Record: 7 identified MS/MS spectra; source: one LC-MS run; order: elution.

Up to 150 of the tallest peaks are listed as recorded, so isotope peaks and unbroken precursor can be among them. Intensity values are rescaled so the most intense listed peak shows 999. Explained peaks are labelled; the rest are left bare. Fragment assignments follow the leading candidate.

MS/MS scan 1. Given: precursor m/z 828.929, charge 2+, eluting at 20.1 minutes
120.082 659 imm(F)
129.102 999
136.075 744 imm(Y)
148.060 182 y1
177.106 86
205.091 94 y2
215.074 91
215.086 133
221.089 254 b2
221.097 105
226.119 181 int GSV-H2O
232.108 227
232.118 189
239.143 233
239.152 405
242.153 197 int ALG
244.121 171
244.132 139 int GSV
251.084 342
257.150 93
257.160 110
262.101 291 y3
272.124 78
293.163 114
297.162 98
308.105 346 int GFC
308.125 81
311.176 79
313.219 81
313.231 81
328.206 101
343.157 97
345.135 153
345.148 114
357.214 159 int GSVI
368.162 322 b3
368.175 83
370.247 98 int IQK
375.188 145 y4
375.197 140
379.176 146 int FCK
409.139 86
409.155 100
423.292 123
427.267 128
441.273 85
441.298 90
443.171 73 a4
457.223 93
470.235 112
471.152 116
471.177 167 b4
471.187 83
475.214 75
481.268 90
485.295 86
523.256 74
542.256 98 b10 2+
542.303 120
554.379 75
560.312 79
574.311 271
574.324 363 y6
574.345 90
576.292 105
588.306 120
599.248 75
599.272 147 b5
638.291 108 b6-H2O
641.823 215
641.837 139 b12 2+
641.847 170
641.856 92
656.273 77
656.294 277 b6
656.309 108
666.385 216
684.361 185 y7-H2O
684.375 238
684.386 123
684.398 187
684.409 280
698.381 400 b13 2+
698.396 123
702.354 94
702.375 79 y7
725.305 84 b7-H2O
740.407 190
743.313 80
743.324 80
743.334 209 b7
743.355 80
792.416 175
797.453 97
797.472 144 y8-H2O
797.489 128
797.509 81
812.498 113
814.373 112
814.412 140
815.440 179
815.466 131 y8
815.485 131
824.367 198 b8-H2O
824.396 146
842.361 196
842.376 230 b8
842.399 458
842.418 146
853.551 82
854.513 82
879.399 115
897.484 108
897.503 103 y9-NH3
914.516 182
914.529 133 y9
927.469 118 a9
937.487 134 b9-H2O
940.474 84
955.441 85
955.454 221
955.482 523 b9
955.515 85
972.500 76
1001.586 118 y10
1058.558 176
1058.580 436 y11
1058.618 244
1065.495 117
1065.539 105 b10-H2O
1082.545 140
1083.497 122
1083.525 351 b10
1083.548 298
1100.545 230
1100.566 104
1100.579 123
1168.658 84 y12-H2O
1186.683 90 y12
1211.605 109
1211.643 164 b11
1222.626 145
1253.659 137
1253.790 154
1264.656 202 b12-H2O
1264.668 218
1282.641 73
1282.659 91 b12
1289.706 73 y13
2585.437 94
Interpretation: YGFCKGSVIQKALGGE
Probability correct: 99%
Molecular formula: C74H117N19O22S

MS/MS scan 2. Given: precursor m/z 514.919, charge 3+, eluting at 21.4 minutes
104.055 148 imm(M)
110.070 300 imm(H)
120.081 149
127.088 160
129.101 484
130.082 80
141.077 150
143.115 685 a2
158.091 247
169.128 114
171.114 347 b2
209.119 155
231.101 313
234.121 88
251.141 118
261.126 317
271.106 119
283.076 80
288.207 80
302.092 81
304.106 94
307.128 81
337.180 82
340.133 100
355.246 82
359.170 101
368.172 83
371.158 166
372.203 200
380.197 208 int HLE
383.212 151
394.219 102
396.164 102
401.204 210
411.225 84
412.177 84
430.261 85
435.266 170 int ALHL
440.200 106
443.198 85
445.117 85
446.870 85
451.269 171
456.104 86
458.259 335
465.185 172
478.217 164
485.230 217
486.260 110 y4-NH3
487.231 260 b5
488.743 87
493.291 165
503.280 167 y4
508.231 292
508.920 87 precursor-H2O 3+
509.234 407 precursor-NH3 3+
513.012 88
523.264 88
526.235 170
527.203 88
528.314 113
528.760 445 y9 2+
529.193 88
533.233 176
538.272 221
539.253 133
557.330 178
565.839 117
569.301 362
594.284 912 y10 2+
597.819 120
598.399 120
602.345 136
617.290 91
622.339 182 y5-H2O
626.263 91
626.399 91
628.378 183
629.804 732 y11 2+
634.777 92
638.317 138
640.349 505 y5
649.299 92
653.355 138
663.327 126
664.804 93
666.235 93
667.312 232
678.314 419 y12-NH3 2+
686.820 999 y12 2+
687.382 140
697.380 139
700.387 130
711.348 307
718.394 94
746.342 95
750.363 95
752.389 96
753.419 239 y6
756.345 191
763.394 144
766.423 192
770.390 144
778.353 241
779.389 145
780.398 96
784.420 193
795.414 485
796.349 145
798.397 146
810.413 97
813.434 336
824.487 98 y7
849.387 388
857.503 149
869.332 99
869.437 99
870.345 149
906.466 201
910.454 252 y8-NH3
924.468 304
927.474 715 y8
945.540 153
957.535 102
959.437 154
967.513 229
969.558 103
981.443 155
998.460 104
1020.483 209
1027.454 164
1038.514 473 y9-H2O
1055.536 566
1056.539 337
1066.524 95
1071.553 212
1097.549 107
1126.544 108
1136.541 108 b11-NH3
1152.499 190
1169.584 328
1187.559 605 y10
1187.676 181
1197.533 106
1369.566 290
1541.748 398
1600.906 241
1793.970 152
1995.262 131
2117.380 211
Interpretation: GLNAMECALHLEKN
Probability correct: 99%
Molecular formula: C64H107N19O21S2

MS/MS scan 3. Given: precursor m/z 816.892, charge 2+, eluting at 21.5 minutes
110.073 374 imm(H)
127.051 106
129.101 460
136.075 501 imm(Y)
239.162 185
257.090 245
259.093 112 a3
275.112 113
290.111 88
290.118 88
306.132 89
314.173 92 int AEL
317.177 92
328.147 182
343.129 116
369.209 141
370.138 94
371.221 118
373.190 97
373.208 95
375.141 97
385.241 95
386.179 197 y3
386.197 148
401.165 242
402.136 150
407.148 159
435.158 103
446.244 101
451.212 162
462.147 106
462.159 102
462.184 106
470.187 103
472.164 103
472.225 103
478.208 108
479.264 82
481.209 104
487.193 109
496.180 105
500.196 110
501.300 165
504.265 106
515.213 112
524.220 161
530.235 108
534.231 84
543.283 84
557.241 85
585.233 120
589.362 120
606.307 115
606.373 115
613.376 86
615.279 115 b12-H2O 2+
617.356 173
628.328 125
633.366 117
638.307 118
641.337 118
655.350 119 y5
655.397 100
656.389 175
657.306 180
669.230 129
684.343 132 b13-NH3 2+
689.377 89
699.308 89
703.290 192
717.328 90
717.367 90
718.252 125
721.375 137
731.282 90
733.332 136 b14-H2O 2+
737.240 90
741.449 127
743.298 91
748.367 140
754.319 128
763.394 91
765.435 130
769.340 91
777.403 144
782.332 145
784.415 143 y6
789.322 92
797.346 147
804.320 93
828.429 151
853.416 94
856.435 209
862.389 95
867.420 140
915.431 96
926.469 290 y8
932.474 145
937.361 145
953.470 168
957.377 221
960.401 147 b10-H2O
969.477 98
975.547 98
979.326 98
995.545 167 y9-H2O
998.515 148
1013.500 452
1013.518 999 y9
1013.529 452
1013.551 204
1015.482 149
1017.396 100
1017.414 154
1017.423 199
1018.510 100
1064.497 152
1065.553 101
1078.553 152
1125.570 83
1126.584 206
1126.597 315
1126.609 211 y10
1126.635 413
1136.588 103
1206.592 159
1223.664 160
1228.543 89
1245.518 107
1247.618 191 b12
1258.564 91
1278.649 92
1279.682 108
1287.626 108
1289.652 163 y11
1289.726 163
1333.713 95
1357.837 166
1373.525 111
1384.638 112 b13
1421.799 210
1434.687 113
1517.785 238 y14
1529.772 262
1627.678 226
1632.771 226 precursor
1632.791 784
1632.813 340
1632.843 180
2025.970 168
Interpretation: DGNGYISAAELRHVM
Probability correct: 99%
Molecular formula: C69H109N21O23S

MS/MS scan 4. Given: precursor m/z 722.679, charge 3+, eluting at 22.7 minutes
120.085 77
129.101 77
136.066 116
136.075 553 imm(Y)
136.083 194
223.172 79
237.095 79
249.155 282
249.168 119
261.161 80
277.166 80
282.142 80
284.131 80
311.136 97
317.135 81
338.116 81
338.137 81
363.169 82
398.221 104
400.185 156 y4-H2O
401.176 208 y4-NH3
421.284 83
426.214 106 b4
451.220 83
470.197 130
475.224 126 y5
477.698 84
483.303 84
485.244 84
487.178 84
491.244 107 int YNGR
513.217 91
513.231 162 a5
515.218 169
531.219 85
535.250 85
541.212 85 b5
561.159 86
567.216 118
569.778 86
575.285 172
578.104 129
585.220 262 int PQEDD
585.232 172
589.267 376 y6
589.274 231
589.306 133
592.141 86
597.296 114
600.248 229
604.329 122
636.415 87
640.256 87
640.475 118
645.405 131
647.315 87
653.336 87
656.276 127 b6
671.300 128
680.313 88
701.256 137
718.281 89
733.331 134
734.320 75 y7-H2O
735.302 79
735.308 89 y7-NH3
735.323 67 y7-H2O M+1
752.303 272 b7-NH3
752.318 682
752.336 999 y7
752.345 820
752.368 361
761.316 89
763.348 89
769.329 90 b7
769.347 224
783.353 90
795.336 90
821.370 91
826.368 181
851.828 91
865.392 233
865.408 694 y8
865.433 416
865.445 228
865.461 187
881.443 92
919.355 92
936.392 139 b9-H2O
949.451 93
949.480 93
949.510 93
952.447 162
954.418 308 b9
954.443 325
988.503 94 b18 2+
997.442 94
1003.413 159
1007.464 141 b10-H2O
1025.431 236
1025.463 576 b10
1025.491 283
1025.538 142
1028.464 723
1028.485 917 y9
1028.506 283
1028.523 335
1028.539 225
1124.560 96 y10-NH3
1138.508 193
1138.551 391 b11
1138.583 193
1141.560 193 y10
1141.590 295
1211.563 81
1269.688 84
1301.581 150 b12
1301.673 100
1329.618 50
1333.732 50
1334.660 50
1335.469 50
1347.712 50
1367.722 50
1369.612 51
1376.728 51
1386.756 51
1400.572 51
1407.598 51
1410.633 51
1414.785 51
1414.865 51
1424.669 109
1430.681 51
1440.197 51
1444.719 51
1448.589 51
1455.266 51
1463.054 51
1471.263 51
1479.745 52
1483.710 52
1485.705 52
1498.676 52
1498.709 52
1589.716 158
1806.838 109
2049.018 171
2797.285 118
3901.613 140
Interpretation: APQEDDLQGAIYIYNGRADG
Probability correct: 99%
Molecular formula: C93H140N26O34

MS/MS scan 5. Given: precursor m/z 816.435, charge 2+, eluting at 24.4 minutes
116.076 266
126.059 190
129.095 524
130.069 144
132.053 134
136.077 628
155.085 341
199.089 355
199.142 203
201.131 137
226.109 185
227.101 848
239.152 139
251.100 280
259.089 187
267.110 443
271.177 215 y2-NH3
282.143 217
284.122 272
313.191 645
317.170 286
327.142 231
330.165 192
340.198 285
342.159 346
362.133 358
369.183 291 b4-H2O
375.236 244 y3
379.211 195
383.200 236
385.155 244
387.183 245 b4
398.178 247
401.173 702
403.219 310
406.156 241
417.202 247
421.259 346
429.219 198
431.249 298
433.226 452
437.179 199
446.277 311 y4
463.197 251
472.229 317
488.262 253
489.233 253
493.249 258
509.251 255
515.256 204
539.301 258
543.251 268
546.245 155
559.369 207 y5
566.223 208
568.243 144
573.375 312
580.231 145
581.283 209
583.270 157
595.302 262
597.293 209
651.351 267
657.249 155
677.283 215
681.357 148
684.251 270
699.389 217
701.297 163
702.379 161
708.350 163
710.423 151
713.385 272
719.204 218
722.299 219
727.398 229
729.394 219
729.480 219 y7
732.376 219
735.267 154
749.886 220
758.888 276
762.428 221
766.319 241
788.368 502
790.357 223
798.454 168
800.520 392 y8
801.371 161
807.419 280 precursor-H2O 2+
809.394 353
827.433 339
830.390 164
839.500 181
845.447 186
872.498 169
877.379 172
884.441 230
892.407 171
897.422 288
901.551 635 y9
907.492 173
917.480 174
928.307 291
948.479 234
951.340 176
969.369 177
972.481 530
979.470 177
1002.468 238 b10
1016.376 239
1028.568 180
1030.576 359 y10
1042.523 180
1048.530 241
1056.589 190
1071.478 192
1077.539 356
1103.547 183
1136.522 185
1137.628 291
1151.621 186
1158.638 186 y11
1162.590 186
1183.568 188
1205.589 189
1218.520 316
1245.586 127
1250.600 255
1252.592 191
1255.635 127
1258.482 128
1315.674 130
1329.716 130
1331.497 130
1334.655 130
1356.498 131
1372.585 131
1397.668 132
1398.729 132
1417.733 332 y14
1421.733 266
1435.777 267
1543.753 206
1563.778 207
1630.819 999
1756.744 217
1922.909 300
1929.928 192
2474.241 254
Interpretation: ITGDSQETAVAIASRL
Probability correct: 90%
Molecular formula: C68H118N20O26

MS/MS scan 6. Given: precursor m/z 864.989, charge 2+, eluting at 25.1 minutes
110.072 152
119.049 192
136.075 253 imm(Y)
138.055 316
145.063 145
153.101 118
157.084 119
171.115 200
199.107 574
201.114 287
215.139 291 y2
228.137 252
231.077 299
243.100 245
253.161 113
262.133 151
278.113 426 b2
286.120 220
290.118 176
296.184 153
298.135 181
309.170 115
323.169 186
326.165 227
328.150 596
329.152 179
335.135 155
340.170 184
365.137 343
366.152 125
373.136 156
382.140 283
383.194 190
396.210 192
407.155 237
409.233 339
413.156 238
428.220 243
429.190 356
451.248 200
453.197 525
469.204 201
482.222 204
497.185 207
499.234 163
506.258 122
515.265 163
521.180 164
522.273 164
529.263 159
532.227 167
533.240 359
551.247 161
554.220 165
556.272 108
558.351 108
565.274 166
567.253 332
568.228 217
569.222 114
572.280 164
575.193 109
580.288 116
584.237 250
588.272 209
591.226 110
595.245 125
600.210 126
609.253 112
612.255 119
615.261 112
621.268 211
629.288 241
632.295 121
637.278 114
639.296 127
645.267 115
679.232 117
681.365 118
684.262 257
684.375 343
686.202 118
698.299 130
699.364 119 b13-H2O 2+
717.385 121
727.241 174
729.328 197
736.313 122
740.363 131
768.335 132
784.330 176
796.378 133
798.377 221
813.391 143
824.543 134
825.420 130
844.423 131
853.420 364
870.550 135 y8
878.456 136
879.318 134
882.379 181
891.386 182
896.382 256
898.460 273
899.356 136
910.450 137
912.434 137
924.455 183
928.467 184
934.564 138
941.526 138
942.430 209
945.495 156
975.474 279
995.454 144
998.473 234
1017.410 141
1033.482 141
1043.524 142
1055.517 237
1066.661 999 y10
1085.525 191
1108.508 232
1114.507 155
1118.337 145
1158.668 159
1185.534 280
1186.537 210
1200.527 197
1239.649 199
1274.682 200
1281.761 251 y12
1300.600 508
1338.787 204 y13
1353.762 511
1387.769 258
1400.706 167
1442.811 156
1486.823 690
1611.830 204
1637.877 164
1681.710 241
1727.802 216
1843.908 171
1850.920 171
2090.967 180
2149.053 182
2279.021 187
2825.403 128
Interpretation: YNLGSQPVVLRSTVPV
Probability correct: 90%
Molecular formula: C78H129N21O23

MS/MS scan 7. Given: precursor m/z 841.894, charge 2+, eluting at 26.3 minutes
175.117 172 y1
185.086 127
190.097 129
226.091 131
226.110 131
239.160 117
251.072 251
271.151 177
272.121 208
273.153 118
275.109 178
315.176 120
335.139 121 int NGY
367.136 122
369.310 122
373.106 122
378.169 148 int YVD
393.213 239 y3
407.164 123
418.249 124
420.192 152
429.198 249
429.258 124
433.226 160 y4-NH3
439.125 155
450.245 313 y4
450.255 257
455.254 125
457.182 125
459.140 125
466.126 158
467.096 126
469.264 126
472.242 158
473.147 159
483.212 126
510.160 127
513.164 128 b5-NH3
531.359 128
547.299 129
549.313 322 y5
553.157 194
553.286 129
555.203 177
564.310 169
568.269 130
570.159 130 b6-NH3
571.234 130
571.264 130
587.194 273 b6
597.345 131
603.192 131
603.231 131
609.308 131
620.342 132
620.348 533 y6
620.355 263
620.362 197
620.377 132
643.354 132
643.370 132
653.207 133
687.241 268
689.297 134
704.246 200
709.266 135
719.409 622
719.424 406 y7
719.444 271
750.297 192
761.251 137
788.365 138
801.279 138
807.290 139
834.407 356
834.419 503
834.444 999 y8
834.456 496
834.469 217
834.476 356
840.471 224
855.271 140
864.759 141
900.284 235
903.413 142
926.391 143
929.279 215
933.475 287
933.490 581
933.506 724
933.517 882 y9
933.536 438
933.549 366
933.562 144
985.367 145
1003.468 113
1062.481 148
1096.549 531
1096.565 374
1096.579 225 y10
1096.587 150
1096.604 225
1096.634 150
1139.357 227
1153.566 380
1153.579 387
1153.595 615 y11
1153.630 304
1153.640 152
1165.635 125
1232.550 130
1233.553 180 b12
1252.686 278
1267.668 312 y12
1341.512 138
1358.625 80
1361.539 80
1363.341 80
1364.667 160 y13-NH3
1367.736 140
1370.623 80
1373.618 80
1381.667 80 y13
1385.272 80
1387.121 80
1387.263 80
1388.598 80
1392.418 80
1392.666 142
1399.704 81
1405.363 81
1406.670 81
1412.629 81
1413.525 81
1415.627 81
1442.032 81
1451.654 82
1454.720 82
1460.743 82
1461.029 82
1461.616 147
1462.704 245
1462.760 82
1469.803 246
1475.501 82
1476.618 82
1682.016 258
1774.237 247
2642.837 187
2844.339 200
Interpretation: DADNNGYVDVAVGAFR
Probability correct: 99%
Molecular formula: C72H107N21O26

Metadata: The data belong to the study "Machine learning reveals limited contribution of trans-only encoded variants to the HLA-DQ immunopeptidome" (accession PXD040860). Sample source (organism): Homo sapiens. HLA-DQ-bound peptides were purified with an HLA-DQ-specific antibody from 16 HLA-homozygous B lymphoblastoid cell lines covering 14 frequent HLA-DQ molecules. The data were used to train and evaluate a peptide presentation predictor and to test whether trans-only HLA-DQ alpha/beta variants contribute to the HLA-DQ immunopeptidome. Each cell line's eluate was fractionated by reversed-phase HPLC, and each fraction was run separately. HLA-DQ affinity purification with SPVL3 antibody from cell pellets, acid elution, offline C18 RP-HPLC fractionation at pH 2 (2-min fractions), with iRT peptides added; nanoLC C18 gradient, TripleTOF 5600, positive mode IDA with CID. Sample conditions: run type: fraction series; strain: IHW09013; material: HLA-homozygous B lymphoblastoid cells; medium: RPMI with 15% fetal bovine serum and sodium pyruvate; extract: HLA-DQ-bound peptides (SPVL3 antibody affinity eluate); fraction: RP-HPLC fraction 22. Sample preparation did not include digestion with a protease. Acquired on TripleTOF 5600.